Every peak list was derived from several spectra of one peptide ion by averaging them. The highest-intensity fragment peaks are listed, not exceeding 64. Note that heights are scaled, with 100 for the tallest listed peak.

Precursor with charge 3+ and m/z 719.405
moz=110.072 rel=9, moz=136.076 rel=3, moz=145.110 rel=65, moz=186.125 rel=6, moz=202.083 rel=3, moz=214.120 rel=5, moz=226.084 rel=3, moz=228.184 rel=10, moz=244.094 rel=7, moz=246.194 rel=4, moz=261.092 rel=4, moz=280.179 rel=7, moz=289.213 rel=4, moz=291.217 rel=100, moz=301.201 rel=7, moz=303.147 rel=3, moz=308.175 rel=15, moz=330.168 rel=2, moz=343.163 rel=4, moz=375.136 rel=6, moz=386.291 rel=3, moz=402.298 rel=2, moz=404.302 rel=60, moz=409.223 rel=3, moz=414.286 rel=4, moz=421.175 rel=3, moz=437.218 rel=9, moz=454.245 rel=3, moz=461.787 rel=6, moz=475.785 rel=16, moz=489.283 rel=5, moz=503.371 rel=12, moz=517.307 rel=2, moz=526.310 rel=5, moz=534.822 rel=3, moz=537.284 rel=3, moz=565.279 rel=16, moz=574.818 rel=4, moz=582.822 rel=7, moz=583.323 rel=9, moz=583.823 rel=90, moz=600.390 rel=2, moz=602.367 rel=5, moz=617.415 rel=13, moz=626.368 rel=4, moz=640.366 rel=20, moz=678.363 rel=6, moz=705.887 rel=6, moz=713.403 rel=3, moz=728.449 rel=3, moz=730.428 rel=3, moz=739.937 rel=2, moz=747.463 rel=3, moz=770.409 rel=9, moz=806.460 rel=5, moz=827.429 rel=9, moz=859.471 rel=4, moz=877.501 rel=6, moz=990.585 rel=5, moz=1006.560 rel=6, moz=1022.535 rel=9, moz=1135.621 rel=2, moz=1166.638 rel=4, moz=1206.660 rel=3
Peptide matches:
* (+144.10)-YEQLK(+144.10)TDLMENVIK(+144.10) (confidence 0.99)
Formula: C88[13C]9H162N21[15N]3O28S; Calculated mass: 2155.1924 Da; Share of listed intensity explained: 83%; Bond coverage: 13 of 13; Order not shown by the fragments: none
Peaks accounted for:
136.076  imm Y
145.110  whole tag
186.125  int. NV-28
214.120  int. NV
226.084  int. EN-18
244.094  int. EN
261.092  int. ME
280.179  a1
291.217  y1
308.175  b1
330.168  int. TDL
343.163  int. ENV
375.136  int. MEN
386.291  y2-18
404.302  y2
409.223  a2
437.218  b2
475.785  b5^2
489.283  int. K(+144.10)TD
503.371  y3
517.307  b6-18^2
526.310  b6^2
537.284  a3
565.279  b3
574.818  b7-18^2
583.823  b7^2
600.390  y4-17
602.367  int. LK(+144.10)TD
617.415  y4
640.366  b8^2
678.363  b4
705.887  b9^2
713.403  parent-18^3
728.449  y5-18
739.937  y10^2
770.409  b10^2
827.429  b11^2
877.501  y6
990.585  y7
1166.638  b7
1206.660  y9

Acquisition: The sample originates from Plasmodium falciparum. Fragmentation technique: HCD.